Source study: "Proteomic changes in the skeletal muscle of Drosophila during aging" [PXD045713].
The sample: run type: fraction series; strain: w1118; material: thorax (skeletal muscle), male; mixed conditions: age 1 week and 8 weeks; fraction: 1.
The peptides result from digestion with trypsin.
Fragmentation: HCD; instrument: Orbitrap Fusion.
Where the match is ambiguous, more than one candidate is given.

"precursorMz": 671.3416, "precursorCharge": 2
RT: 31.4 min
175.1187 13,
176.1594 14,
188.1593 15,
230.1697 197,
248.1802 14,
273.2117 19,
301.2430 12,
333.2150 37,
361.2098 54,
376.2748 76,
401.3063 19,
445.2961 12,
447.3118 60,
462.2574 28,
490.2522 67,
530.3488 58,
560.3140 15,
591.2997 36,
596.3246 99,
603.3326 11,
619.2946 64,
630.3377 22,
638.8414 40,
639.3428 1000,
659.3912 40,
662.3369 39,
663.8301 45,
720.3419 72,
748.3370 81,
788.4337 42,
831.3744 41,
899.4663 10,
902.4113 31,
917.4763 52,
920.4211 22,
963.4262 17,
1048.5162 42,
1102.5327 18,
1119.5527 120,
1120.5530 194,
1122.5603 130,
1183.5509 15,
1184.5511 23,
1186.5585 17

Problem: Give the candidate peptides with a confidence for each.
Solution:
1) (tmt)-MEEEM(ox)AK(tmt) - 99%

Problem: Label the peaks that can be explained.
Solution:
- 376.2748: y1
- 447.3118: y2
- 361.2098: b1
- 490.2522: b2
- 619.2946: b3
- 748.3370: b4
- 530.3488: y3-CH4SO
- 659.3912: y4-CH4SO
- 788.4337: y5-CH4SO
- 917.4763: y6-CH4SO
- 831.3744: b5-CH4SO
- 902.4113: b6-CH4SO
- 333.2150: a1
- 462.2574: a2
- 591.2997: a3
- 720.3419: a4
- 639.3428: precursor-CH4SO++
- 662.3369: precursor-H2O++
- 230.1697: intact tag

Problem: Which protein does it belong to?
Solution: RE23625p (HspB8, Q8IQW5), residues 37 to 43 (shared; other genes: 1).

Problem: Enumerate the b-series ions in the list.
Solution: b1, b2, b3 and b4.

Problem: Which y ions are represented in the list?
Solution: y1 and y2.

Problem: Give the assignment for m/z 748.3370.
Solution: The ion b4 gives the peak at m/z 748.3370; it corresponds to the first 4 residues (MEEE), charge 1+.